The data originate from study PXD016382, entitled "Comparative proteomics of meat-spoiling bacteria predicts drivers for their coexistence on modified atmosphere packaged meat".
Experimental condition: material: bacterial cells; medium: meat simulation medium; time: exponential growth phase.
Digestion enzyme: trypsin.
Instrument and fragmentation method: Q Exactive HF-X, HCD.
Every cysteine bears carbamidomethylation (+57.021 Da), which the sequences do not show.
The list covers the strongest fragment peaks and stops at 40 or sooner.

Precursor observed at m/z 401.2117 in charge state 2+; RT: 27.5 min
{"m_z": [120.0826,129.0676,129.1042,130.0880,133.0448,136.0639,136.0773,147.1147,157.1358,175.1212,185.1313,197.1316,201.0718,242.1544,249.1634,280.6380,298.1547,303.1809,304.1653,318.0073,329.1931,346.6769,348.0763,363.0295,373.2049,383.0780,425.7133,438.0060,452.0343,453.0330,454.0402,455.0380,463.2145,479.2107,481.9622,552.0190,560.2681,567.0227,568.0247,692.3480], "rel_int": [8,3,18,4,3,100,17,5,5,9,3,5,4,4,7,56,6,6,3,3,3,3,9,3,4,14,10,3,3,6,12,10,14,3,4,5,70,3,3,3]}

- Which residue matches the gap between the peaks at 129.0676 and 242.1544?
  The match is leucine or isoleucine (L/I): gap 113.0868, residue mass 113.0841.

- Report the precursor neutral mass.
  Taking the proton mass 1.00728 off the m/z and then multiplying by 2 gives 800.409 Da.

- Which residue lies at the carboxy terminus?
  It is arginine (R).

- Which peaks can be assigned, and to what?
  129.0676 (b(2)); 133.0448 (imm C(cam)); 175.1212 (y(1)); 242.1544 (b(3)); 280.6380 (y(5)^2+); 303.1809 (y(3)); 463.2145 (y(4)); 560.2681 (y(5))

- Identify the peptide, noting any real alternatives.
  {"AGLPCGAR": 0.98}

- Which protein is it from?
  Glycerol dehydrogenase (MX635_09215, A0AAW8RED7, Carnobacterium divergens), residues 189 to 196 (shared; other genes: 1).